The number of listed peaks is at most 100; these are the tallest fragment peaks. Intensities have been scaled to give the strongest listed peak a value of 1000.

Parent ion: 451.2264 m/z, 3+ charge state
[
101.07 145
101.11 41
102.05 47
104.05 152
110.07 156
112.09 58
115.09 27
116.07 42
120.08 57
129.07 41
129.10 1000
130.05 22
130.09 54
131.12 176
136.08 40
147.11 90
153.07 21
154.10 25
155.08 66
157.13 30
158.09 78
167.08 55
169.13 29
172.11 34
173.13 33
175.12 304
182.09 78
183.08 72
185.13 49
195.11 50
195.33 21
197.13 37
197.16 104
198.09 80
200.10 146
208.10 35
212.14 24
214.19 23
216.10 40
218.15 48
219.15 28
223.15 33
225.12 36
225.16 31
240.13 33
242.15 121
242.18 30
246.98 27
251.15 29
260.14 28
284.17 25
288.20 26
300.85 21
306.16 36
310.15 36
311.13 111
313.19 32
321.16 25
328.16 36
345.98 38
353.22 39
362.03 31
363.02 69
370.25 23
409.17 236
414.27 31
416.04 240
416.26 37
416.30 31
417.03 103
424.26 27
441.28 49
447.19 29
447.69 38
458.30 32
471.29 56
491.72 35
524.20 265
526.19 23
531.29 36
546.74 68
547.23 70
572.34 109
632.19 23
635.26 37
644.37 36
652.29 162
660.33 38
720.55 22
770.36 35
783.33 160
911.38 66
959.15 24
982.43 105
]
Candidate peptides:
#1 KLQAQMKDCMR (prob. 99%)
Theoretical neutral mass: 1350.6570 Da
Explained intensity: 35%
Bond coverage: 9 of 10
Protein's organism: Mus musculus
Precursor neutral mass: 1350.657 Da
Order not fixed by the main ion series: K1-L2
Peak assignments: {"immonium Q": 101.07, "a1": 101.11, "immonium M": 104.05, "immonium R-NH3": 112.09, "y1-NH3": 158.09, "y1": 175.12, "b4-H2O++": 212.14, "a2": 214.19, "b2-NH3": 225.16, "b2": 242.18, "y2": 306.16, "int(LQA)": 313.19, "int(QAQ)": 328.16, "b3-NH3": 353.22, "b3": 370.25, "y3": 409.17, "b4-NH3": 424.26, "b4": 441.28, "y7-H2O++": 447.19, "y7-NH3++": 447.69, "y8++": 491.72, "y4": 524.20, "y9-H2O++": 546.74, "y9-NH3++": 547.23, "y5-NH3": 635.26, "y5": 652.29, "y6": 783.33, "y7": 911.38, "y8": 982.43}

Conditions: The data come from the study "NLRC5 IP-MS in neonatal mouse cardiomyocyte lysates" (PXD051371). Species of origin: Mus musculus. Digestion enzyme: trypsin. The fragmentation method was HCD, and the measurements were made on Q Exactive HF.